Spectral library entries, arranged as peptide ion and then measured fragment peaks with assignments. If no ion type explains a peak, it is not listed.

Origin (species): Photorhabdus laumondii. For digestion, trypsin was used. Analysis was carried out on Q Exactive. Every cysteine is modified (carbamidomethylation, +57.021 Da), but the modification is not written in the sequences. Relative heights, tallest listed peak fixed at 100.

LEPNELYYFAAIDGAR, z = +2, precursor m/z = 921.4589
136.076 3 imm Y
175.119 6 y1+
184.108 6 int(PN-CO)
212.103 39 int(PN)
215.139 18 a2+
243.134 14 b2+
244.093 9 int(NE)
303.178 40 y3+
323.135 3 int(EPN-H2O)
339.166 3 int(NEL-H2O)
341.146 71 int(EPN)
357.177 9 int(NEL)
418.205 12 y4+
426.235 8 a4+
437.204 12 b4-NH3+
454.230 42 b4+
520.238 3 int(NELY)
531.289 9 y5+
555.276 2 a5+
565.263 5 b5-H2O+
566.251 2 b5-NH3+
583.273 6 b5+
602.326 21 y6+
617.293 16 int(PNELY)
673.363 32 y7+
696.357 4 b6+
780.353 7 int(PNELYY)
791.389 2 y14-H2O++
791.888 3 y14-NH3++
800.395 24 y14++
820.432 56 y8+
859.422 2 b7+
983.495 88 y9+
1146.559 100 y10+
1259.644 36 y11+
1370.683 2 y12-H2O+
1388.687 21 y12+
1502.729 11 y13+
1599.785 20 y14+
Estimated confidence: 0.99